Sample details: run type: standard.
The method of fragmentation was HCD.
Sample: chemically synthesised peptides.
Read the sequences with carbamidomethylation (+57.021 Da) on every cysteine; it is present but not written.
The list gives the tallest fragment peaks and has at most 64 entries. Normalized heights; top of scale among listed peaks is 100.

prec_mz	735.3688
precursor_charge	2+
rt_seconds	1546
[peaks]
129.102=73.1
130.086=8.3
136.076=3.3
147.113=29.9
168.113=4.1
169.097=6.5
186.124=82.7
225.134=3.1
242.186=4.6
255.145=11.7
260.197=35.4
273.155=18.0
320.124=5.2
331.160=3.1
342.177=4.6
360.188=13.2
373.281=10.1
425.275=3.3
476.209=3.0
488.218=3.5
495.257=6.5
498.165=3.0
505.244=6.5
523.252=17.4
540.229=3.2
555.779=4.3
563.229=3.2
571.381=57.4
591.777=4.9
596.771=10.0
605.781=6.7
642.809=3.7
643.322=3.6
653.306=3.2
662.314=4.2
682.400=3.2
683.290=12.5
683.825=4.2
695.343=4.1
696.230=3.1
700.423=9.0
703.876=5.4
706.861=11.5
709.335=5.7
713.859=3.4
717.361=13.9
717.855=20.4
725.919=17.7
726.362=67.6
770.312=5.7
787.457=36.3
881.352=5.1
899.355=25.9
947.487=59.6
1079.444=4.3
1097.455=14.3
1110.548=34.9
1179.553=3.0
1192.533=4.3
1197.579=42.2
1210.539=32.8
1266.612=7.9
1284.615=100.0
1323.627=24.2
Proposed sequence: GKSSYCSEPTLLK, 0.99
Calculated monoisotopic mass: 1468.7232 Da | Precursor error: -0.1 ppm | Intensity explained: 88% | Neutral mass: 1468.723 Da
Annotation: y1 +K = 147.113, y2 +L = 260.197, y3 +L = 373.281, y5 +PT = 571.381, y6 +E = 700.423, y7 +S = 787.457, y8 +C = 947.487, y9 +Y = 1110.548, y9^2 = 555.779, y10 +S = 1197.579, y11 +S = 1284.615, y11^2 = 642.809, y12^2 +K = 706.861, b2 +GK = 186.124, b3 +S = 273.155, b4 +S = 360.188, b5 +Y = 523.252, b7 +CS = 770.312, b8 +E = 899.355, b10 +PT = 1097.455, b11 +L = 1210.539, b11^2 = 605.781, b12 +L = 1323.627, b12^2 = 662.314, y1-H2O = 129.102, y1-NH3 = 130.086, y2-H2O = 242.186, y11-H2O = 1266.612, b2-H2O = 168.113, b2-NH3 = 169.097, b3-H2O = 255.145, b4-H2O = 342.177, b5-H2O = 505.244, b8-H2O = 881.352, b10-H2O = 1079.444, b10-H2O^2 = 540.229, b11-H2O = 1192.533, b11-H2O^2 = 596.771, b12-H2O^2 = 653.306, a5 = 495.257, precursor-H2O^2 = 726.362, internal PTLL = 425.275, internal SSYC = 498.165, immonium Y = 136.076